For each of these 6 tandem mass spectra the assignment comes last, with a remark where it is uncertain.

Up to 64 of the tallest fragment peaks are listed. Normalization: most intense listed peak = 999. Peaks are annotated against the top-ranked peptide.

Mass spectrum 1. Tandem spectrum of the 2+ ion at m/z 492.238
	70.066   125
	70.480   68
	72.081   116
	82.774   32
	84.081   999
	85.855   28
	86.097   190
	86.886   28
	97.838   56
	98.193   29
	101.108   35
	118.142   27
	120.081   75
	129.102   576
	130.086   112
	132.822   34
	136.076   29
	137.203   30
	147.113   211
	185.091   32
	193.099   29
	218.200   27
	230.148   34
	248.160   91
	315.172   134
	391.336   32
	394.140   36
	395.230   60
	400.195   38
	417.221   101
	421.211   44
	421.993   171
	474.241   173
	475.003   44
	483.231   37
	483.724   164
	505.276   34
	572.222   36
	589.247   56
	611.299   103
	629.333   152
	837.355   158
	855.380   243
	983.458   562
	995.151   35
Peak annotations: 147.113 (y1) | 248.160 (y2) | 395.230 (y3) | 611.299 (y5) | 855.380 (y7) | 589.247 (b5) | 837.355 (b7) | 129.102 (y1-H2O) | 130.086 (y1-NH3) | 230.148 (y2-H2O) | 572.222 (b5-NH3) | 101.108 (a1) | 483.231 (parent-H2O++) | 483.724 (parent-NH3++) | 84.081 (immonium K-NH3) | 120.081 (immonium F)
Peptide: KS(fo)ETDFTK
Match probability: 0.85

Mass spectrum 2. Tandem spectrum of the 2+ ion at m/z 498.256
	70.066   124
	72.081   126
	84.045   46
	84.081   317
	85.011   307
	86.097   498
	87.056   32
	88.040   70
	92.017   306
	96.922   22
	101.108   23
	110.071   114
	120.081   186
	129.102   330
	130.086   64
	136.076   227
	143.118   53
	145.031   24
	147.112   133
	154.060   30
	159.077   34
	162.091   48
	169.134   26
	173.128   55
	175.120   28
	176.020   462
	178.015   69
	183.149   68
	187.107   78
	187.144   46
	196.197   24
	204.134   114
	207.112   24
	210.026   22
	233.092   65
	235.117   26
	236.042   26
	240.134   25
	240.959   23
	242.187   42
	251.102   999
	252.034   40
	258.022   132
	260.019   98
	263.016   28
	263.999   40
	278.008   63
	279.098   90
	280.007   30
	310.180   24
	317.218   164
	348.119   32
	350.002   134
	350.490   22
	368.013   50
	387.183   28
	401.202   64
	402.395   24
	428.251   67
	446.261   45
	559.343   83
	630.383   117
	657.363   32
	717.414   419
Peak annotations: 147.112 (y1) | 446.261 (y3) | 559.343 (y4) | 630.383 (y5) | 717.414 (y6) | 279.098 (b2) | 129.102 (y1-H2O) | 130.086 (y1-NH3) | 242.187 (y2-H2O) | 428.251 (y3-H2O) | 348.119 (b3-H2O) | 88.040 (a1) | 251.102 (a2) | 84.081 (immonium K-NH3) | 86.097 (immonium L/I) | 101.108 (immonium K) | 136.076 (immonium Y)
Peptide: DYSALE(cam)LK
Match probability: 0.55

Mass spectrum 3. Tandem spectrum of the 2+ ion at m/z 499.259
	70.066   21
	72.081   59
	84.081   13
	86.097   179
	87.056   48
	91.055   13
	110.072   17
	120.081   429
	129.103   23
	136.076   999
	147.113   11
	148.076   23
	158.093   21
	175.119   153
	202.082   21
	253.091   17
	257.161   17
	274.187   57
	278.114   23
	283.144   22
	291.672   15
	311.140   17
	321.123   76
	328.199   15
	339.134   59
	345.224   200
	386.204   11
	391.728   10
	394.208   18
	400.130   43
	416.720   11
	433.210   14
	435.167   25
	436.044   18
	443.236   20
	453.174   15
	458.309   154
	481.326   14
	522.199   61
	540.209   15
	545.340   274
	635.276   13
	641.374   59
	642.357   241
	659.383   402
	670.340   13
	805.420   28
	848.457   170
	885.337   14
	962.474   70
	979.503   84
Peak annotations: 175.119 (y1) | 274.187 (y2) | 345.224 (y3) | 458.309 (y4) | 545.340 (y5) | 659.383 (y6) | 339.134 (b2) | 453.174 (b3) | 540.209 (b4) | 158.093 (y1-NH3) | 257.161 (y2-NH3) | 328.199 (y3-NH3) | 641.374 (y6-H2O) | 642.357 (y6-NH3) | 805.420 (y7-NH3) | 321.123 (b2-H2O) | 435.167 (b3-H2O) | 522.199 (b4-H2O) | 635.276 (b5-H2O) | 148.076 (a1) | 311.140 (a2) | 202.082 (internal NS) | 278.114 (internal YN) | 386.204 (internal NSLA) | 72.081 (immonium V) | 86.097 (immonium L/I) | 87.056 (immonium N) | 120.081 (immonium F) | 136.076 (immonium Y)
Peptide: (fo)-FYNSLAVR
Match probability: 0.85

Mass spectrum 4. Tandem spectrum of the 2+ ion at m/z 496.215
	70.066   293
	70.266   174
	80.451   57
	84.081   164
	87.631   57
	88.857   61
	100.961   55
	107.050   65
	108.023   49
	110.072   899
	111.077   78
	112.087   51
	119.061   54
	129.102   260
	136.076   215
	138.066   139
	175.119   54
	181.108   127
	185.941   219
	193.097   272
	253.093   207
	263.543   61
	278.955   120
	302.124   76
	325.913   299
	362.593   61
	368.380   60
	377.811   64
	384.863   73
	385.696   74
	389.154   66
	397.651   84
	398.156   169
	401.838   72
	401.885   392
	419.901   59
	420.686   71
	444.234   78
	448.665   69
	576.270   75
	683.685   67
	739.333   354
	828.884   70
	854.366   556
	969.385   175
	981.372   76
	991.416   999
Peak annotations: 175.119 (y1) | 576.270 (y4) | 739.333 (y5) | 854.366 (y6) | 253.093 (b2) | 991.416 (parent) | 110.072 (immonium H) | 112.087 (immonium R-NH3) | 136.076 (immonium Y) | 111.077 (immonium H 13C)
Peptide: HDYNTE(cam)R
Match probability: 0.70

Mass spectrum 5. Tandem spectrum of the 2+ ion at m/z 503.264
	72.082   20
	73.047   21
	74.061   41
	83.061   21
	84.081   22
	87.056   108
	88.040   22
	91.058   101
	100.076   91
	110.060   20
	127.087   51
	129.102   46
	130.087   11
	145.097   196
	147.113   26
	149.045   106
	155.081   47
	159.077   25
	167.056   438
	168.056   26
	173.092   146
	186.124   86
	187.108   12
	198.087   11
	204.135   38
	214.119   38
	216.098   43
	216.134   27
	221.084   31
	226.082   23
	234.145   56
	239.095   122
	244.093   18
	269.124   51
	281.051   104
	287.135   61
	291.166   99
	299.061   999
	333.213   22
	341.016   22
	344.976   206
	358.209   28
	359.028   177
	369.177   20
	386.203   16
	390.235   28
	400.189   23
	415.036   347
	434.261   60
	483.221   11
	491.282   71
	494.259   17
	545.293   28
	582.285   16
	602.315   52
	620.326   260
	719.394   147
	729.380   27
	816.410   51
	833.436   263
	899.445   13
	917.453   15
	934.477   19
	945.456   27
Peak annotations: 147.113 (y1) | 234.145 (y2) | 333.213 (y3) | 434.261 (y4) | 620.326 (y5) | 719.394 (y6) | 833.436 (y7) | 934.477 (y8) | 173.092 (b2) | 287.135 (b3) | 386.203 (b4) | 129.102 (y1-H2O) | 130.087 (y1-NH3) | 216.134 (y2-H2O) | 602.315 (y5-H2O) | 816.410 (y7-NH3) | 917.453 (y8-NH3) | 155.081 (b2-H2O) | 269.124 (b3-H2O) | 369.177 (b4-NH3) | 145.097 (a2) | 358.209 (a4) | 494.259 (parent-H2O++) | 72.082 (immonium V) | 74.061 (immonium T) | 84.081 (immonium K-NH3) | 87.056 (immonium N)
Peptide: ATNVE(cam)TVSK
Match probability: 0.70

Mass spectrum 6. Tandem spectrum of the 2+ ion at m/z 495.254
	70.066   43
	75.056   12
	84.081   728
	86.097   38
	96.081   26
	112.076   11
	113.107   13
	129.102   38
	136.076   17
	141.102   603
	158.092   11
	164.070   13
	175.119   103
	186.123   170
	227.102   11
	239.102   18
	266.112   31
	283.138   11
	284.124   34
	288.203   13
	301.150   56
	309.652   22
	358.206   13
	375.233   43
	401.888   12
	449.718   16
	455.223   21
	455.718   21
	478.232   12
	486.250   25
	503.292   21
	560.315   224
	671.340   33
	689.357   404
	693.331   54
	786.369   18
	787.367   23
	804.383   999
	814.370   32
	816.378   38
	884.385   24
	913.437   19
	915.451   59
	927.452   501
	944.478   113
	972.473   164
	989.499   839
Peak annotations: 175.119 (y1) | 288.203 (y2) | 375.233 (y3) | 503.292 (y4) | 560.315 (y5) | 689.357 (y6) | 804.383 (y7) | 186.123 (b1) | 301.150 (b2) | 158.092 (y1-NH3) | 358.206 (y3-NH3) | 671.340 (y6-H2O) | 786.369 (y7-H2O) | 283.138 (b2-H2O) | 284.124 (b2-NH3) | 486.250 (parent-H2O++) | 989.499 (parent) | 84.081 (immonium K-NH3) | 86.097 (immonium L/I)
Peptide: (cam)-KDEGQSIR
Match probability: 0.75
Next best: K(cam)DEGQSIR (prob. 0.15)

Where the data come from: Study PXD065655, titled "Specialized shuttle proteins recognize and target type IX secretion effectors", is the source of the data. Taxonomy: Flavobacterium johnsoniae. Recorded for this sample: strain: CJ1827 (streptomycin-resistant derivative of ATCC 17061); material: cell lysate; medium: Casitone Yeast Extract (CYE); extract: anti-GFP co-immunoprecipitation after DSSO cross-linking. Peptides were generated by digestion with trypsin. Instrument for these spectra: Q Exactive Plus. Fragments with a clear isotope pattern were recalculated as singly charged ions.